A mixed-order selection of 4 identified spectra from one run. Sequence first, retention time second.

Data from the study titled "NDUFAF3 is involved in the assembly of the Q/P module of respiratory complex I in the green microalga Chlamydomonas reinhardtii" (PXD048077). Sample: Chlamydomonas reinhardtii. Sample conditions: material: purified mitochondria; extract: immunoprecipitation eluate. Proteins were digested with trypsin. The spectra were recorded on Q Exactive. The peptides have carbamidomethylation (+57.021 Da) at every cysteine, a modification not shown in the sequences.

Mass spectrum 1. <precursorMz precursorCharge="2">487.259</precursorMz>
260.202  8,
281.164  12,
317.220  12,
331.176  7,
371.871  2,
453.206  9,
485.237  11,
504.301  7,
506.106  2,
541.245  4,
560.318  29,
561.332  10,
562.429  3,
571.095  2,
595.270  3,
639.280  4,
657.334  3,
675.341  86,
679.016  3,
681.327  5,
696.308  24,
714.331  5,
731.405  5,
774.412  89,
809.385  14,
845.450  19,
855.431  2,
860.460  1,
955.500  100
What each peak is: 774.412 -> y7 | 675.341 -> y6 | 560.318 -> y5 | 696.308 -> b7-H2O | 845.450 -> y8 | 809.385 -> b8-H2O | 281.164 -> b3-H2O | 317.220 -> y3 | 453.206 -> b5-H2O | 260.202 -> y2 | 714.331 -> b7 | 639.280 -> b6-H2O | 657.334 -> y6-H2O
Possible identities:
1) QAVDGWGLK | 0.99
tR = 31.1 min

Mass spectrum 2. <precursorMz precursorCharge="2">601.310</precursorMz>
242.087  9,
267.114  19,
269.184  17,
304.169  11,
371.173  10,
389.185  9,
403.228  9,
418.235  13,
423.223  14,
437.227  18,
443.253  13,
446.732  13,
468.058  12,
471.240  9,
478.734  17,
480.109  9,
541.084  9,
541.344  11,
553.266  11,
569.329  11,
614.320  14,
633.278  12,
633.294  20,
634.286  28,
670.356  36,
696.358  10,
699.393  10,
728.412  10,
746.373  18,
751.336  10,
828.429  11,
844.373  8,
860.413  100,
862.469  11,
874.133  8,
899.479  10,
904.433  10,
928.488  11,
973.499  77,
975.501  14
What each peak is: 860.413 -> y7 | 973.499 -> y8 | 746.373 -> y6 | 478.734 -> y8-NH3++ | 633.278 -> y5 | 569.329 -> b5 | 403.228 -> y3
Possible identities:
1) EVLNLDDVER | 0.99
tR = 39.0 min

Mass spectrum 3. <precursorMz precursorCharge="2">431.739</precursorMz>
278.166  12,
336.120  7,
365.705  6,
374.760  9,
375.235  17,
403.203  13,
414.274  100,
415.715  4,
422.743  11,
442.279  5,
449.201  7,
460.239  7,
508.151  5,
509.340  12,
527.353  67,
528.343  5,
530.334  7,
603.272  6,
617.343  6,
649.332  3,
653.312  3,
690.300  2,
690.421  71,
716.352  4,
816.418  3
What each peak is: 414.274 -> y4 | 690.421 -> y6 | 527.353 -> y5 | 336.120 -> b3 | 449.201 -> b4 | 603.272 -> b6 | 716.352 -> b7
Possible identities:
1) GDYIPGIK | 0.99
tR = 30.2 min

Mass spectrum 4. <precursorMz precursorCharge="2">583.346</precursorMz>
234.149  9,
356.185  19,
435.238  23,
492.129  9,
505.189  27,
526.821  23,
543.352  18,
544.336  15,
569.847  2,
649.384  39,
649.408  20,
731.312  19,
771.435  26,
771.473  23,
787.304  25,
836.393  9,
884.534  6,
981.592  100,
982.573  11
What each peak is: 981.592 -> y9 | 526.821 -> y10++ | 771.473 -> y7 | 543.352 -> y5 | 234.149 -> y2 | 884.534 -> y8
Possible identities:
1) [Acetyl]-AAPLLDPLVSK | 0.99
tR = 71.2 min